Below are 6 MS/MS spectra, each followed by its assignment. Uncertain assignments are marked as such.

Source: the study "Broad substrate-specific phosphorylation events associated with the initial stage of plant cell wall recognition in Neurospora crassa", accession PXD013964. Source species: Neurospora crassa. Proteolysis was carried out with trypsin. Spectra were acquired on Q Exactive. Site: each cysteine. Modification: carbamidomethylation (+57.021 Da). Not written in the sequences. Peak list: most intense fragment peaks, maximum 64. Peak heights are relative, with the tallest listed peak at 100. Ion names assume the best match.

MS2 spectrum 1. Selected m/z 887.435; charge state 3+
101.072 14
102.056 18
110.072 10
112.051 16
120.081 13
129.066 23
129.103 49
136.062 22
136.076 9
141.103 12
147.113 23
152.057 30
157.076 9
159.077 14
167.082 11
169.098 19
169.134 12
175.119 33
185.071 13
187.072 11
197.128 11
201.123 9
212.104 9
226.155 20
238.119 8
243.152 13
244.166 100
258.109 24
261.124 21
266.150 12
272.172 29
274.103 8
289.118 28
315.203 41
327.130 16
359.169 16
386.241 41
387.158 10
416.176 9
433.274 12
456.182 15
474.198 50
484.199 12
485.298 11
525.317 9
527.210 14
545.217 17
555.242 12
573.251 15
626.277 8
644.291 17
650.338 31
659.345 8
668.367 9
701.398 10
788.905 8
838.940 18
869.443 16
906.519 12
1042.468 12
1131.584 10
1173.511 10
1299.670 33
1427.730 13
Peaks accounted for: 175.12 is y1+ +R, 272.17 is y2+ +P, 701.40 is y6+, 1131.58 is y10+, 1299.67 is y12+ +PA, 650.34 is y12++, 1427.73 is y14+ +GA, 129.07 is b2+ +GA, 258.11 is b3+ +E, 101.07 is a2+, 102.06 is Imm-E
Best match: GAEIS[Phospho]PVEASLVGAPASSQQAETKPR
Match confidence: 0.80
Other candidates: GAEISPVEAS[Phospho]LVGAPASSQQAETKPR, 0.10

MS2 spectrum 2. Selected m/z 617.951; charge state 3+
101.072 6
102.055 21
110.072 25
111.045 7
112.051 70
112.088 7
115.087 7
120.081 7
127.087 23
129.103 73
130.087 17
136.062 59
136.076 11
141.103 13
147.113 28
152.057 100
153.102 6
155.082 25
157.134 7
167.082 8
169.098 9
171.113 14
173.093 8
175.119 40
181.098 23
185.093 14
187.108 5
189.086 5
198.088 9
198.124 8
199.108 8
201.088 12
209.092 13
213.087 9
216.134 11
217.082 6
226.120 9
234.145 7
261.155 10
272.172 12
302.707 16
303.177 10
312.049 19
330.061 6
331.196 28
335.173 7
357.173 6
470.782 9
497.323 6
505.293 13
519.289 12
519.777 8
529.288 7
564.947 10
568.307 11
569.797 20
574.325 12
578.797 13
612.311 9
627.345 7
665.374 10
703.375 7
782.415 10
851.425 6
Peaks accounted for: 147.11 is y1+ +K, 234.15 is y2+ +S, 331.20 is y3+ +P, 574.33 is y6+ +AAT, 703.38 is y7+ +E, 129.10 is y1-H2O+, 130.09 is y1-NH3+, 216.13 is y2-H2O+, 198.09 is b2-H3PO4+, 568.31 is b5-H3PO4+, 665.37 is b6-H3PO4+, 851.43 is b8-H3PO4+, 101.07 is Imm-Q, 102.06 is Imm-E
Best match: S[Phospho]QEKLPDAEAEAATPSK
Match confidence: 0.90
Molecular formula: C74H123N20O33P; Explained intensity: 24%; Cleavages seen: 5 of 16; Order taken from the database: S1-A10, A12-T14

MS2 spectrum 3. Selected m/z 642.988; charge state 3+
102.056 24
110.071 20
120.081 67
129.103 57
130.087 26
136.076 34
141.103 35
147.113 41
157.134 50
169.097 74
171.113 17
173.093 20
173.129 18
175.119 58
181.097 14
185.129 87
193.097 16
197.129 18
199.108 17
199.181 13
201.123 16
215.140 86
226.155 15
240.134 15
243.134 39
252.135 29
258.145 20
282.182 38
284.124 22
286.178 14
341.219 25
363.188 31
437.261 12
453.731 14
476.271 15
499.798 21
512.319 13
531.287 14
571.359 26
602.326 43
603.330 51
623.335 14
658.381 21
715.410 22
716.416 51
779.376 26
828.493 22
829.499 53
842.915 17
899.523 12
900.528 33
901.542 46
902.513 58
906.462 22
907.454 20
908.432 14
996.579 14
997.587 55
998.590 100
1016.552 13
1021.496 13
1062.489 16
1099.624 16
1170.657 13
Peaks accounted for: 147.11 is y1+ +K, 363.19 is y3+ +SE, 476.27 is y4+ +L, 623.34 is y5+ +F, 906.46 is y8+ +PGE, 453.73 is y8++, 842.92 is y14++, 243.13 is b2+ +LE, 907.45 is b7+, 1021.50 is b8+ +N, 129.10 is y1-H2O+, 130.09 is y1-NH3+, 258.15 is y2-H2O+, 173.09 is y3-H2O++, 215.14 is a2+, 284.12 is internal PGE, 102.06 is Imm-E, 120.08 is Imm-F, 136.08 is Imm-Y
Best match: LEFTRPYNPGEFLSEK
Match confidence: 0.90
Molecular formula: C89H131N21O27; Explained intensity: 30%; Cleavages seen: 7 of 15; Order taken from the database: L1-E2, F3-Y7, P9-E11, S14-E15

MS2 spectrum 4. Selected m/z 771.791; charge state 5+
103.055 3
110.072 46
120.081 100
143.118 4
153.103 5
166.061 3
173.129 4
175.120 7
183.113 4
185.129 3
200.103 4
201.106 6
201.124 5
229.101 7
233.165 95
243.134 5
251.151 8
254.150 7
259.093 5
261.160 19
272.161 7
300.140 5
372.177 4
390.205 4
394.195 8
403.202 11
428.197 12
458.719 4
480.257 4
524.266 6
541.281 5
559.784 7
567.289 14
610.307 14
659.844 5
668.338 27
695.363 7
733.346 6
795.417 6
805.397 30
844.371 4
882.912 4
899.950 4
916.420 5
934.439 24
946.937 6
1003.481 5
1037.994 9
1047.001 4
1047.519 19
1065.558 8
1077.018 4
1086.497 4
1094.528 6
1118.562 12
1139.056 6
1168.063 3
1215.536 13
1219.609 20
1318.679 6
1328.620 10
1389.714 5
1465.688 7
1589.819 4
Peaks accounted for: 175.12 is y1+ +R, 480.26 is y4+ +SFA, 567.29 is y5+ +S, 668.34 is y6+ +T, 805.40 is y7+ +H, 403.20 is y7++, 934.44 is y8+ +E, 1047.52 is y9+ +L, 524.27 is y9++, 1118.56 is y10+ +A, 559.78 is y10++, 1219.61 is y11+ +T, 610.31 is y11++, 1318.68 is y12+ +V, 659.84 is y12++, 1389.71 is y13+ +A, 695.36 is y13++, 1589.82 is y15+ +SL, 795.42 is y15++, 1065.56 is y20++, 261.16 is b2+ +FI, 390.21 is b3+ +E, 1077.02 is b18++, 394.20 is y7-H2O++, 458.72 is y8-H2O++, 1168.06 is b20-H2O++, 233.17 is a2+, 173.13 is internal LS-CO, 183.11 is internal LS-H2O, 185.13 is internal LA, 200.10 is internal AQ, 201.11 is internal PM-CO, 201.12 is internal LS, 229.10 is internal PM, 243.13 is internal IE, 251.15 is internal LH, 254.15 is internal SLA-H2O, 259.09 is internal EE, 272.16 is internal SLA, 300.14 is internal PMA, 372.18 is internal IEE, 428.20 is internal PMAQ, 541.28 is internal PMAQL, 110.07 is Imm-H, 120.08 is Imm-F
Best match: FIEELIDRCPSDLHPMAQLSLAVTALEHTSSFAR
Match confidence: 0.90
Molecular formula: C169H268N46O53S2; Explained intensity: 85%; Cleavages seen: 16 of 33; Order taken from the database: F1-I2, E4-H14, P15-Q18, S20-L21, S31-A33

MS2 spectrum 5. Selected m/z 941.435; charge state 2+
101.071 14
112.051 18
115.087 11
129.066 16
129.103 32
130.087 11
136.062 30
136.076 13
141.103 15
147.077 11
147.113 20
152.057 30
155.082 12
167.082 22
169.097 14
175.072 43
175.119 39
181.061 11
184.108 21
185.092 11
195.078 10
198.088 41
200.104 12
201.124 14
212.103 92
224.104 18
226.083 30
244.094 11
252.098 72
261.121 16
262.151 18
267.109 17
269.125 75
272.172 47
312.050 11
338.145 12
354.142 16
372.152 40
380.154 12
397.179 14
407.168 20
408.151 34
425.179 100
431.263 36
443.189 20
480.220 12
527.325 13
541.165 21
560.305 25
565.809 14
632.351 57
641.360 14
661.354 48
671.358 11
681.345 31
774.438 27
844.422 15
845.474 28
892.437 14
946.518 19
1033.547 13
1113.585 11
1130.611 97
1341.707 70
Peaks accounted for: 147.11 is y1+ +K, 431.26 is y4+ +GNL, 560.31 is y5+ +E, 661.35 is y6+ +T, 774.44 is y7+ +L, 845.47 is y8+ +A, 946.52 is y9+ +T, 1033.55 is y10+ +S, 1130.61 is y11+ +P, 565.81 is y11++, 1341.71 is y13+ +PN, 671.36 is y13++, 175.07 is b2+ +SS, 541.17 is b5+ +S[Phospho]QA, 129.10 is y1-H2O+, 130.09 is y1-NH3+, 1113.59 is y11-NH3+, 244.09 is b3-H3PO4+, 372.15 is b4-H3PO4+, 443.19 is b5-H3PO4+, 147.08 is a2+, 101.07 is Imm-Q
Best match: SSS[Phospho]QAPNPSTALTEGNLK
Match confidence: 0.90
Other candidates: S[Phospho]SSQAPNPSTALTEGNLK, 0.05
Molecular formula: C74H125N22O33P; Explained intensity: 36%; Cleavages seen: 11 of 17; Order taken from the database: S3-A5, P6-N7, G15-L17

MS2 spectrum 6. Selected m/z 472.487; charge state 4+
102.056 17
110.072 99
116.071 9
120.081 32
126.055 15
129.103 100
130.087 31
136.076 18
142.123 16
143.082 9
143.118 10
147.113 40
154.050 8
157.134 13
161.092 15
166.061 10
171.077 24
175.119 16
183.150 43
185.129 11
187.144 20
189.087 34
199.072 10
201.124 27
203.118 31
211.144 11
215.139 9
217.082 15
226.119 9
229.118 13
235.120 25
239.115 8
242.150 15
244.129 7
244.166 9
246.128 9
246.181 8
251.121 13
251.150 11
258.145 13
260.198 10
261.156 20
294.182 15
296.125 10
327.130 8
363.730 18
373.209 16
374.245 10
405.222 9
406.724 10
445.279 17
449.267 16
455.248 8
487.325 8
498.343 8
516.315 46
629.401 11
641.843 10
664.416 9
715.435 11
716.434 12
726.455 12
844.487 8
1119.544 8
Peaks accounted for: 147.11 is y1+ +K, 261.16 is y2+ +N, 1119.54 is y10+, 215.14 is b2+ +IT, 129.10 is y1-H2O+, 130.09 is y1-NH3+, 244.13 is y2-NH3+, 187.14 is a2+, 102.06 is Imm-E, 110.07 is Imm-H, 120.08 is Imm-F
Best match: ITSESIHTGFDSTHINK
Match confidence: 0.90
Molecular formula: C81H127N23O29; Explained intensity: 34%; Cleavages seen: 4 of 16; Order taken from the database: I1-T2, S3-H7, T8-I15